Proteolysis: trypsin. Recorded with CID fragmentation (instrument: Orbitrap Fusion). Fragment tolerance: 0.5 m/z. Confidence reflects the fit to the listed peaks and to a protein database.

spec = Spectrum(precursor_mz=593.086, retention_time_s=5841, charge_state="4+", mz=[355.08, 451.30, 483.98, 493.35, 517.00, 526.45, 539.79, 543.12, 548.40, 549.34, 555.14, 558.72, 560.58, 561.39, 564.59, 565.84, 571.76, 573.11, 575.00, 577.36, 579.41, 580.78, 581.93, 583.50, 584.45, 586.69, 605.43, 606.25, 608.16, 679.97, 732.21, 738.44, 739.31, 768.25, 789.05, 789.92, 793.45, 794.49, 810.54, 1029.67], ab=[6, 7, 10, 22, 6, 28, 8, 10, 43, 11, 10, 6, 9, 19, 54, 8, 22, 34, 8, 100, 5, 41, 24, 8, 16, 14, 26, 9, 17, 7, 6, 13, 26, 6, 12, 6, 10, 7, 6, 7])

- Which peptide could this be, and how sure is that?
  (tmtpro)-LK(tmtpro)M(ox)PDMHVNMPK(tmtpro), probability 85% or (tmtpro)-LK(tmtpro)MPDM(ox)HVNMPK(tmtpro), probability 10%
Same sequence; the site is what is uncertain.

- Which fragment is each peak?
  b9+++ (564.59) | y2 (548.40) | y7++ (580.78) | b8+++ (526.45) | b5++ (605.43) | b7++ (739.31) | b7+++ (493.35) | b10+++ (608.16) | b8++ (789.05) | y2 iso1 (549.34) | y4 (793.45) | y1 (451.30) | y6 (1029.67)

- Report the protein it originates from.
  Neuroblast differentiation-associated protein AHNAK (AHNAK, Q09666), residues 3281 to 3292.

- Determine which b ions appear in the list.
  b5, b7, b8, b9 and b10.

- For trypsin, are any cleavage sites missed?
  Count: 1. Location: after K2.

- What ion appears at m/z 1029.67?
  m/z 1029.67: y6, the last 6 residues (HVNMPK), charge 1+.